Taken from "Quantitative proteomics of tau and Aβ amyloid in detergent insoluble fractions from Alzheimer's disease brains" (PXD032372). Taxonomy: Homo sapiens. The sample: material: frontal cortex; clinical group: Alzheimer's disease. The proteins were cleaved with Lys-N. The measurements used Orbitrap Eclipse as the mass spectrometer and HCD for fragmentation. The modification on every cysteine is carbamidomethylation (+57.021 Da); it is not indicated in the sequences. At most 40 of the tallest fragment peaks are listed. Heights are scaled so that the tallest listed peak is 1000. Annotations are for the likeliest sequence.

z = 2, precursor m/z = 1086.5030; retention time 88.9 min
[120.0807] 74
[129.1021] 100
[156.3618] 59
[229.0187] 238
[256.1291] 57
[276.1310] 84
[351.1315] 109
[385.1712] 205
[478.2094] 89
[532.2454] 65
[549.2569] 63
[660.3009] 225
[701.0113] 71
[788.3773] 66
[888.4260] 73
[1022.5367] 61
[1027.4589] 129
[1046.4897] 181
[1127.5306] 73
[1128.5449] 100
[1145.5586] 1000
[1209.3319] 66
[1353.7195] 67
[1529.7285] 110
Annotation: 120.0807 is immonium F, 256.1291 is int. PSA, 385.1712 is int. PSAE, 478.2094 is y3-H2O+, 660.3009 is int. PSAEFQ, 888.4260 is b8+, 1027.4589 is y8+, 1046.4897 is b10+, 1127.5306 is b11-H2O+, 1128.5449 is b11-NH3+, 1145.5586 is b11+, 1529.7285 is b15+
Putative peptide: KGTLQCEASAVPSAEFQWY
Confidence: 60%
Other candidates: none in contention